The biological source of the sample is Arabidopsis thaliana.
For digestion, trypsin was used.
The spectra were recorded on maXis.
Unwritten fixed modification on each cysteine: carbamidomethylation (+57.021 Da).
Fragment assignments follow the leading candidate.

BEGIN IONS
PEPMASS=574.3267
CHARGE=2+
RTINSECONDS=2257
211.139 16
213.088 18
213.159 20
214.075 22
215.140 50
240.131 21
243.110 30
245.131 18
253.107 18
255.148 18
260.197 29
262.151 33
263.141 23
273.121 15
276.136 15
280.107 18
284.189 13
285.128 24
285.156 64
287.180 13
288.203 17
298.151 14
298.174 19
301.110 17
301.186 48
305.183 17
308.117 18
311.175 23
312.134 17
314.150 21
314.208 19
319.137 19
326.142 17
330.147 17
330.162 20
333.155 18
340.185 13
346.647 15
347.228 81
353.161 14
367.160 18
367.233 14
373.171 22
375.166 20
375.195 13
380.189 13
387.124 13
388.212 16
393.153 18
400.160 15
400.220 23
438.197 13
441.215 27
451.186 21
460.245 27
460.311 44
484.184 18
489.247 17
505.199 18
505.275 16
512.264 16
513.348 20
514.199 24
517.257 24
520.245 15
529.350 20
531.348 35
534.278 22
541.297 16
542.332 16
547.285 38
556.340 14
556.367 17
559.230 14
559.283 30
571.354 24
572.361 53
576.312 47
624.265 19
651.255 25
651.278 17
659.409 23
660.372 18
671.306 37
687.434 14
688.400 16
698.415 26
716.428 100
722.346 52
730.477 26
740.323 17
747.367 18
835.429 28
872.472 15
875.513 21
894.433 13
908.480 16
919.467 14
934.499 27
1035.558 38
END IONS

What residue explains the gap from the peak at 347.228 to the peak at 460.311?
The residue matching the gap of 113.083 is leucine or isoleucine (L/I), residue mass 113.084.

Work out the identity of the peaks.
716.43 is y7; 347.23 is y3; 285.16 is b3; 460.31 is y4; 671.31 is b7-NH3; 531.35 is y5; 260.20 is y2; 698.42 is y7-H2O; 400.22 is QALS internal; 659.41 is y6; 513.35 is y5-H2O; 314.21 is LSL internal; 319.14 is GNF internal; 333.16 is FGQ internal; 489.25 is b5

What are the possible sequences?
LGNFGQALSLK (confident, 99%)

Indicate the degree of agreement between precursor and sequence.
Error -0.7 ppm vs. calculated m/z 574.3271.